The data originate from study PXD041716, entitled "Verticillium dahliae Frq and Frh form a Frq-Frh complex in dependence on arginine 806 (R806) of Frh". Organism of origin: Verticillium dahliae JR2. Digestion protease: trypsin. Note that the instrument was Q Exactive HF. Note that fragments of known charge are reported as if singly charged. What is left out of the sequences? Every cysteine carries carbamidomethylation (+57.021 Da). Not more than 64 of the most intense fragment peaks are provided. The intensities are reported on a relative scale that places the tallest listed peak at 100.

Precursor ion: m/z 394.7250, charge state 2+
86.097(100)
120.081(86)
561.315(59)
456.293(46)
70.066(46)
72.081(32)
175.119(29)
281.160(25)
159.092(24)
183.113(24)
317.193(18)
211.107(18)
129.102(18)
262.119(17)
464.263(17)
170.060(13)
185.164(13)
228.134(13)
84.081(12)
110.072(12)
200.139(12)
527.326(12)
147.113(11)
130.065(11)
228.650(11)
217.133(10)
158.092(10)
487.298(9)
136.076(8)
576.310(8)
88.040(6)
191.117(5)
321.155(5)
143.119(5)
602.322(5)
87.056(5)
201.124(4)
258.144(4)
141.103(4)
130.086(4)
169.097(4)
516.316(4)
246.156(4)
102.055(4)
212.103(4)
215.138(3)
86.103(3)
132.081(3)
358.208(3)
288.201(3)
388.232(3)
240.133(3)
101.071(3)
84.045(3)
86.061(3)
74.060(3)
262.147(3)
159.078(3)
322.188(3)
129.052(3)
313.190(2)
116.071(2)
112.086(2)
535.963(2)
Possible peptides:
* LNPFAAR - 98%
Mods: none
Calculated mass: 787.4341 Da
Intensity explained: 53%
Bond coverage: 5 of 6
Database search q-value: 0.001
Observed mass: 787.435 Da
Order not fixed by the main ion series: L1-N2
Marked peaks: 70.066 immonium P, 86.097 immonium L/I, 87.056 immonium N, 112.086 immonium R-NH3, 120.081 immonium F, 158.092 y1-NH3, 175.119 y1, 200.139 a2, 211.107 b2-NH3, 212.103 internal NP, 228.134 b2, 246.156 y2, 281.160 y5^2+, 317.193 y3, 464.263 y4, 561.315 y5